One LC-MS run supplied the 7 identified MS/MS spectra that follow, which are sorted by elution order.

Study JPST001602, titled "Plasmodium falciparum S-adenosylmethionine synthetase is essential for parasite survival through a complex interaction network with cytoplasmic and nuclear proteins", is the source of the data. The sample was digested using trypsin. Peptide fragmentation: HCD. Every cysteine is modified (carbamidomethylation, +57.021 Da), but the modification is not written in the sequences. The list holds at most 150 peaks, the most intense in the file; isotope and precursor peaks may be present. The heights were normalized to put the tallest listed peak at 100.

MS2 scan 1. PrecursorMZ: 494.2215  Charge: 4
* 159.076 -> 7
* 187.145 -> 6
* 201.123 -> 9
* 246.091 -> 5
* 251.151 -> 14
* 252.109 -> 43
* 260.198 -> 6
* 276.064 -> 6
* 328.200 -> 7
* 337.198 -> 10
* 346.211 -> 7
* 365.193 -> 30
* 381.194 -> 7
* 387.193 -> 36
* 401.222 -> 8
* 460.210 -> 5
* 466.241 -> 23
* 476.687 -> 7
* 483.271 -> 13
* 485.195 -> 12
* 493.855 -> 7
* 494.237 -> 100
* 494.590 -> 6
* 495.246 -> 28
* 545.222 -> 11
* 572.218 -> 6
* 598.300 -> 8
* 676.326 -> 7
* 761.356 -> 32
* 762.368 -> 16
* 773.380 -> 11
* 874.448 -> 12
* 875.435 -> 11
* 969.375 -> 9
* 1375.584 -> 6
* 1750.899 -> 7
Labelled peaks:
- 346.21: y3 +QAK
- 483.27: y4 +H
- 598.30: y5 +D
- 761.36: y6 +Y
- 874.45: y7 +L
- 276.06: b2 +CD
- 969.38: b8
- 485.20: b8(2+)
- 201.12: y2-NH3
- 328.20: y3-H2O
- 466.24: y4-NH3
- 476.69: b8-NH3(2+)
- 494.24: internal DIHQ
Putative peptide: CDIHQSNNMLYDHQAK, probability 90%

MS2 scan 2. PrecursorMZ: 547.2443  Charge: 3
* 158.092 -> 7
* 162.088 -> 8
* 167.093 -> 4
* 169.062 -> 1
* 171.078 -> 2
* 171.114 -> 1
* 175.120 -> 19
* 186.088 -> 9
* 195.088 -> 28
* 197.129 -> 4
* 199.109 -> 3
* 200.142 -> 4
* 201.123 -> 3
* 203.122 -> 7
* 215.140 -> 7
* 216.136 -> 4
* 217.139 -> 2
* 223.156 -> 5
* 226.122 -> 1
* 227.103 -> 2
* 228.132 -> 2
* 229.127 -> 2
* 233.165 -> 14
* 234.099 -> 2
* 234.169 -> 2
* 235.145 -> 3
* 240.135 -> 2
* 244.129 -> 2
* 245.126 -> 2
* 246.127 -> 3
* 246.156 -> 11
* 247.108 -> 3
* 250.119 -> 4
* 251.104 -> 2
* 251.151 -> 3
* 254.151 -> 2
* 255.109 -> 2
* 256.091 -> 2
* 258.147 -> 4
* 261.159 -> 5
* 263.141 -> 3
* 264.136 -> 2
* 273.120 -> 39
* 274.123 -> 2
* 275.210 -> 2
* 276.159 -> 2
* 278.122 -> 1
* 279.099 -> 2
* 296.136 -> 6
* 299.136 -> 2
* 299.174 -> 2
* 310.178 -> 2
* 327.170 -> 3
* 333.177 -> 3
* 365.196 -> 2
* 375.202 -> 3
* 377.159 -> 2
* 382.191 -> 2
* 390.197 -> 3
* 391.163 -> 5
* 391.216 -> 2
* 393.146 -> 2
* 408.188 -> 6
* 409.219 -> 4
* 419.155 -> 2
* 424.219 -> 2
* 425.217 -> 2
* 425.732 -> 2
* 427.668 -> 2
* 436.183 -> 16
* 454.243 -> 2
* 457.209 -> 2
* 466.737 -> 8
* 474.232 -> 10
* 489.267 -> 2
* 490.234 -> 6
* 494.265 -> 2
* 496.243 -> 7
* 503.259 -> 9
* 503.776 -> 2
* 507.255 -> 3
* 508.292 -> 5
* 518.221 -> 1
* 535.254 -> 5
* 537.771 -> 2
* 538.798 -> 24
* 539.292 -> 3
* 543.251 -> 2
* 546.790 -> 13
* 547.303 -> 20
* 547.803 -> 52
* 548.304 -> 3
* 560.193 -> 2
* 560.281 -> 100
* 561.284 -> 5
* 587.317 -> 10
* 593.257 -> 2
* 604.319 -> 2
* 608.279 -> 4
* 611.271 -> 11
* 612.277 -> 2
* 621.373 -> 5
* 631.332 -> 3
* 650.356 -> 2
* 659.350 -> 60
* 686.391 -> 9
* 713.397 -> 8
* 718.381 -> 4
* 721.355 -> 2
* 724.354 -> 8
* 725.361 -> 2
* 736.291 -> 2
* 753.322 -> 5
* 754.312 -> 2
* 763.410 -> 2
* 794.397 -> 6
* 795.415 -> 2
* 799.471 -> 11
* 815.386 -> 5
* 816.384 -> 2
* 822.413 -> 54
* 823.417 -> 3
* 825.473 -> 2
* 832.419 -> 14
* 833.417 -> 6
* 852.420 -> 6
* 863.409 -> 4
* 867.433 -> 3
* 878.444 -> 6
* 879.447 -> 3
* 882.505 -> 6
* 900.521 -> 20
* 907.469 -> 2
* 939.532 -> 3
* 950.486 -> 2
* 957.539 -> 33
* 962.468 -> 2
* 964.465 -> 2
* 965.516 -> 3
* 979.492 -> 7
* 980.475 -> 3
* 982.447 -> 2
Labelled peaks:
- 276.16: y2 +EK
- 333.18: y3 +G
- 167.09: y3(2+)
- 496.24: y4 +Y
- 611.27: y5 +D
- 724.35: y6 +L
- 228.13: b2 +NL
- 365.20: b3 +H
- 753.32: b6 +CNN
- 377.16: b6(2+)
- 258.15: y2-H2O
- 593.26: y5-H2O
- 736.29: b6-NH3
- 200.14: a2
- 612.28: y5 13C
- 725.36: y6 13C
Putative peptide: NLHCNNYLDYGEK, probability 90%
Probably mixed in: HGTLVLPSDR (2+), giving y1 175.12, b2 195.09, b3 296.14, b4 409.22, y4 474.23, b5 508.29, y5 587.32, b6 621.37, y6 686.39, y7 799.47, y8 900.52, y9 957.54

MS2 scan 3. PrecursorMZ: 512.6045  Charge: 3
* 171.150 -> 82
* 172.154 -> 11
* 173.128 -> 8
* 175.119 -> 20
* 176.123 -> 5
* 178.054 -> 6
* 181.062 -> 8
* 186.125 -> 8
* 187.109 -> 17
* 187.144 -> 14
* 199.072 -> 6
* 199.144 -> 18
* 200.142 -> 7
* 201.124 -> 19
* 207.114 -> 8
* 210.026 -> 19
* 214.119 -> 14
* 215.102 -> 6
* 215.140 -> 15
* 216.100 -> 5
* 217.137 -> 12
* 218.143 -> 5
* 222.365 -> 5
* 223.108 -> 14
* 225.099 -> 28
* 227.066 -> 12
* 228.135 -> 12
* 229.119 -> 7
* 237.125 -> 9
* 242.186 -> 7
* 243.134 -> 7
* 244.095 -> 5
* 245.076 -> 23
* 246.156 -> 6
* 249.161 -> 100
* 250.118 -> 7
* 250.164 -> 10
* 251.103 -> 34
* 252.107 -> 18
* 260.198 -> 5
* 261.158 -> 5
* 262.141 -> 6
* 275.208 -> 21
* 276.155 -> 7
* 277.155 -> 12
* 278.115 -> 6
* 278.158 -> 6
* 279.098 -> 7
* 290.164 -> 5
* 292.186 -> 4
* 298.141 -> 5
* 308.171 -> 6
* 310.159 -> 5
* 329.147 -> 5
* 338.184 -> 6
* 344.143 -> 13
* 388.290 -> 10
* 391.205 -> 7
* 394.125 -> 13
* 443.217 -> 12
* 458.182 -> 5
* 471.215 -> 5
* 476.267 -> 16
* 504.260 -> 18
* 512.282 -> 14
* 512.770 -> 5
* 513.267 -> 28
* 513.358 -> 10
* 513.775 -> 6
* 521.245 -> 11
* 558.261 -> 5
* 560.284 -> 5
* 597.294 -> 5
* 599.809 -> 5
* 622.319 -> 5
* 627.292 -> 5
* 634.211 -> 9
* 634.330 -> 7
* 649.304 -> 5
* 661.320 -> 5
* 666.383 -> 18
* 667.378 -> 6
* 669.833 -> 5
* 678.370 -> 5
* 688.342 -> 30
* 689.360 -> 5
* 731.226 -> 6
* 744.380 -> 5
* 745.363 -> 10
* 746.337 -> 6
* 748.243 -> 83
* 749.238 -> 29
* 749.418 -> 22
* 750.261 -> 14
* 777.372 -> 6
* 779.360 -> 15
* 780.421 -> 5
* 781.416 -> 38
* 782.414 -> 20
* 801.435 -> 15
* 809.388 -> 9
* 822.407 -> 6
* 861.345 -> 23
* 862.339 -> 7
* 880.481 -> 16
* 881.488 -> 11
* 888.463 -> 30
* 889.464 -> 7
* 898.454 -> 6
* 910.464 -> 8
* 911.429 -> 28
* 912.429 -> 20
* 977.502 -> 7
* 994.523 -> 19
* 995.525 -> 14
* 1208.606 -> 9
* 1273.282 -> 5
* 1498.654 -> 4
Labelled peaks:
- 275.21: y2 +KK
- 388.29: y3 +I
- 666.38: y5 +YD
- 781.42: y6 +D
- 391.21: y6(2+)
- 880.48: y7 +V
- 994.52: y8 +N
- 1208.61: y10 +DV
- 199.14: b2 +VV
- 443.22: b4 +ED
- 977.50: y8-NH3
- 171.15: a2
- 172.15: a2 13C
- 782.41: y6 13C
- 881.49: y7 13C
- 995.53: y8 13C
Putative peptide: VVEDVNVDYDIKK, probability 99%
Probably mixed in: HSLPDGLMR (2+), giving y1 175.12, b2 225.10, b3 338.18, y4 476.27, y6 688.34, y7 801.44, y8 888.46

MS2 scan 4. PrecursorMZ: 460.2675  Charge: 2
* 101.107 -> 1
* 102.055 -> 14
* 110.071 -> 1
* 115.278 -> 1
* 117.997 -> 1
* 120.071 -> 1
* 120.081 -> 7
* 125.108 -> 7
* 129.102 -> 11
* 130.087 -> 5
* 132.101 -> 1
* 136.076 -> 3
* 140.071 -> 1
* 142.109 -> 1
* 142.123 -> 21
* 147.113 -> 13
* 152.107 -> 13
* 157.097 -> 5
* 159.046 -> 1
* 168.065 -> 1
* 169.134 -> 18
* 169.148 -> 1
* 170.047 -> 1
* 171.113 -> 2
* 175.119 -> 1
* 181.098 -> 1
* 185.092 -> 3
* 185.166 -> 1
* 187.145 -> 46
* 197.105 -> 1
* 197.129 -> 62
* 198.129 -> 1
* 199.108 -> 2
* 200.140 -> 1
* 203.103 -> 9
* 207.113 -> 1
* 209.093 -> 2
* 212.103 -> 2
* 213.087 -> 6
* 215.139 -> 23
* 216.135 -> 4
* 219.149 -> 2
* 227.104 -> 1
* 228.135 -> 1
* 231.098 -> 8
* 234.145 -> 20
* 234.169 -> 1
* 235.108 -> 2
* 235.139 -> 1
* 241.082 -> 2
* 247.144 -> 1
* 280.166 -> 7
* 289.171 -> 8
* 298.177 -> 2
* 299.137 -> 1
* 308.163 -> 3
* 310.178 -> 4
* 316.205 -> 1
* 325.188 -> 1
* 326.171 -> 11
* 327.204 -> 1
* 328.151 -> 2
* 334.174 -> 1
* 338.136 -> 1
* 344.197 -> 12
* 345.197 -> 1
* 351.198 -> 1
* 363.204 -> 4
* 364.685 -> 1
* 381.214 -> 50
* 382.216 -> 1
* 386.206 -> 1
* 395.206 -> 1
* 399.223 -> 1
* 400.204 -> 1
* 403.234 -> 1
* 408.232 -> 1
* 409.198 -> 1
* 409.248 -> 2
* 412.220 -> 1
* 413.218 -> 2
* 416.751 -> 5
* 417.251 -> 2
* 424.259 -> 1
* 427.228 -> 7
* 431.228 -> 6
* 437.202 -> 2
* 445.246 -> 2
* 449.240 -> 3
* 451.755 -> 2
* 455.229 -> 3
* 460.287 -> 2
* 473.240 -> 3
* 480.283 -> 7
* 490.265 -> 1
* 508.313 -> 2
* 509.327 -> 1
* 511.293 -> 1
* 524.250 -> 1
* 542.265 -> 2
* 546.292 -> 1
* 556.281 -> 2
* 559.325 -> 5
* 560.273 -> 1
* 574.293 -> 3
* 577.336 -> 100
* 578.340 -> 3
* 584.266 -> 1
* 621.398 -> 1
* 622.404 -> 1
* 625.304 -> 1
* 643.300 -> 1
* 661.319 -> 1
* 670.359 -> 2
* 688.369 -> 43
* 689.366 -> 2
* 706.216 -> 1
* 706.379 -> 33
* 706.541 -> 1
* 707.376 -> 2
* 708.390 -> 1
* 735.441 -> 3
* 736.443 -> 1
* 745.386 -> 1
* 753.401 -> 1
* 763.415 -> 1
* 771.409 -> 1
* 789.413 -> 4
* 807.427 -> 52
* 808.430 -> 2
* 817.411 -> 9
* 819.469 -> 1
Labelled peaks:
- 147.11: y1 +K
- 310.18: y2 +Y
- 409.25: y3 +V
- 508.31: y4 +V
- 621.40: y5 +L
- 735.44: y6 +N
- 416.75: y7(2+) +P
- 185.09: b2 +SP
- 299.14: b3 +N
- 412.22: b4 +L
- 511.29: b5 +V
- 129.10: y1-H2O
- 130.09: y1-NH3
- 157.10: a2
- 451.76: precursor-NH3(2+)
- 101.11: imm K
- 136.08: imm Y
- 417.25: y7(2+) 13C
- 622.40: y5 13C
- 736.44: y6 13C
Putative peptide: SPNLVVYK, probability 90%
Probably mixed in: LTEPVFSK (2+), giving b2 215.14, y2 234.15, y3 381.21, y4 480.28, y5 577.34, y6 706.38, y7 807.43

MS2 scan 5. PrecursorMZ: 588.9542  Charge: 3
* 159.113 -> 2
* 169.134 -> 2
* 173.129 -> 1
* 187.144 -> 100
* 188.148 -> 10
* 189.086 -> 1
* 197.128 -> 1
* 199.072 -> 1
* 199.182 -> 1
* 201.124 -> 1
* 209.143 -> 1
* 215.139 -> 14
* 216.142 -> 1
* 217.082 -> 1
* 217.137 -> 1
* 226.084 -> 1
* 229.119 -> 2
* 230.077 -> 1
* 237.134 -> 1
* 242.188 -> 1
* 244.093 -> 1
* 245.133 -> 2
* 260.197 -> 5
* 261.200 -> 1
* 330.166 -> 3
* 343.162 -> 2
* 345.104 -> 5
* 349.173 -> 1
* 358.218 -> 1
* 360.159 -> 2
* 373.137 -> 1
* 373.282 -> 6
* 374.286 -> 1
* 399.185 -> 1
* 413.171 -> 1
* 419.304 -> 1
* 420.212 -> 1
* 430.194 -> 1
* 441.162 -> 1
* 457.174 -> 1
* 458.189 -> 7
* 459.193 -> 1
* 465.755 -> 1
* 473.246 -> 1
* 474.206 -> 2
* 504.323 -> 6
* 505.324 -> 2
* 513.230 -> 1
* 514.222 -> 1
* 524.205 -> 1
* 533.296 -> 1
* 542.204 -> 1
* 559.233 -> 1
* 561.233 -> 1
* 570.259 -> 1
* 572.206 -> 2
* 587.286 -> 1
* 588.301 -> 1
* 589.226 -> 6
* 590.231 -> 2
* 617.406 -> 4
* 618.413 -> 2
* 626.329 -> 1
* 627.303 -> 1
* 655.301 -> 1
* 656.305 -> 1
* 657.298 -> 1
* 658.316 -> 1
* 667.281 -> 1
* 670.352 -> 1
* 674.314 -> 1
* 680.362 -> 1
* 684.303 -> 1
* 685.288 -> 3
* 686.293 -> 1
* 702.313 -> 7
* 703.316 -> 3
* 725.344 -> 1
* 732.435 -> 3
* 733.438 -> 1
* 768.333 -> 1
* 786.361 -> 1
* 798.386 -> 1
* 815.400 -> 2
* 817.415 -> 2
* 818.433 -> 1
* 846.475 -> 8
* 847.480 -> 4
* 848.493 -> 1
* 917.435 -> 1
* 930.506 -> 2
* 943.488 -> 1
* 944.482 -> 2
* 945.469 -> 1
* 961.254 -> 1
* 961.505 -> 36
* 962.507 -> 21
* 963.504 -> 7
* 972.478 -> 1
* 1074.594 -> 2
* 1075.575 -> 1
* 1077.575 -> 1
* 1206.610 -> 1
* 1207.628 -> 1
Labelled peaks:
- 349.17: y3 +SDK
- 420.21: y4 +A
- 533.30: y5 +L
- 670.35: y6 +H
- 817.42: y7 +F
- 930.51: y8 +I
- 465.76: y8(2+)
- 1077.58: y9 +F
- 1206.61: y10 +E
- 430.19: b4
- 559.23: b5 +E
- 413.17: b4-NH3
- 542.20: b5-NH3
- 159.11: a2
Putative peptide: VSENEEFIFHLASDK, probability 90%

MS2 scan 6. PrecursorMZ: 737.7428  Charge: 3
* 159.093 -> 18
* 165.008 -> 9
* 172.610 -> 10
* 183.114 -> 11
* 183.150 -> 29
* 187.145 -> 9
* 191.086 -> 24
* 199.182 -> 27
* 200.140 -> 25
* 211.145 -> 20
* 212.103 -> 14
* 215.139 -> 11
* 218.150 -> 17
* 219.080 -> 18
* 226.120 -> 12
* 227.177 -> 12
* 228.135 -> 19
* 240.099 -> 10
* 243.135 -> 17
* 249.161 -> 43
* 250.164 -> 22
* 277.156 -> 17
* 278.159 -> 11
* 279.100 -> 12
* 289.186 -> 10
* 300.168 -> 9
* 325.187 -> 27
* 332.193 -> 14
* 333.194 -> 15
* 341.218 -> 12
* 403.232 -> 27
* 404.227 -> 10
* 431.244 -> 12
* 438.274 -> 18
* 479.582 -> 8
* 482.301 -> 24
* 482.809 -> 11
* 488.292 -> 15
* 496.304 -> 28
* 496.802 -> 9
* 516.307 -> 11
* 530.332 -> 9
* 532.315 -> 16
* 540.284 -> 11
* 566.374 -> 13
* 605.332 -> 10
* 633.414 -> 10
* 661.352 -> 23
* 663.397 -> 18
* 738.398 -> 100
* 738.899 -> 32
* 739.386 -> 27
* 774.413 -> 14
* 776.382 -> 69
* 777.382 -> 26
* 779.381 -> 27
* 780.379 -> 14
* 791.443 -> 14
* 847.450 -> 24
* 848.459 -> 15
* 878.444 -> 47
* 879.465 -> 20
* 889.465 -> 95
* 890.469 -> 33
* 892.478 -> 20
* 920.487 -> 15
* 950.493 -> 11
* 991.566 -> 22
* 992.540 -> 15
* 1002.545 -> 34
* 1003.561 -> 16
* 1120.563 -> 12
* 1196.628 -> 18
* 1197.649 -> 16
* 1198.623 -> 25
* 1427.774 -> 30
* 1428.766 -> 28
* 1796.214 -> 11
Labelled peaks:
- 218.15: y2 +AK
- 332.19: y3 +N
- 661.35: y6 +ESL
- 776.38: y7 +D
- 889.47: y8 +L
- 1002.55: y9 +L
- 1427.77: y13
- 219.08: b2 +MS
- 605.33: b11(2+)
- 200.14: y2-H2O
- 540.28: b10-NH3(2+)
- 191.09: a2
- 325.19: internal PIN
- 341.22: internal INL
- 438.27: internal PINL
- 777.38: y7 13C
- 890.47: y8 13C
- 1428.77: y13 13C
Putative peptide: MSPINLKPTNILLDESLNAK, probability 90%

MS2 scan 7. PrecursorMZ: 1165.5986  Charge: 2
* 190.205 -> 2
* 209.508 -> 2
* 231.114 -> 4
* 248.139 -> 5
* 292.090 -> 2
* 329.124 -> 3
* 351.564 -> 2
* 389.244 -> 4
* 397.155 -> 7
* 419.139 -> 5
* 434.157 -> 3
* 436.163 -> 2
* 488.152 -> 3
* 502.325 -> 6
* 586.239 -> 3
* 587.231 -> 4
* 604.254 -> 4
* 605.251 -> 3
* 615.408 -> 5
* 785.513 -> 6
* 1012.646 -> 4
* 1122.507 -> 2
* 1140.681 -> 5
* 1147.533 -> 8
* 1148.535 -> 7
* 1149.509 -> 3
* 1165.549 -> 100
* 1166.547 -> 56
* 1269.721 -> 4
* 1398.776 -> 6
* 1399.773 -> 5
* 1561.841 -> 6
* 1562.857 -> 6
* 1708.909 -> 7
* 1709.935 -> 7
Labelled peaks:
- 389.24: y3 +LEK
- 502.33: y4 +L
- 615.41: y5 +L
- 785.51: y7 +GI
- 1012.65: y9 +NL
- 1140.68: y10 +Q
- 1269.72: y11 +E
- 1398.78: y12 +E
- 1561.84: y13 +Y
- 1708.91: y14 +F
- 436.16: b3 +QFC
- 419.14: b3-NH3
- 604.25: b5-H2O
- 248.14: a2
- 1399.77: y12 13C
- 1562.86: y13 13C
Putative peptide: QFCSVFYEEQNLGILLLEK, probability 99%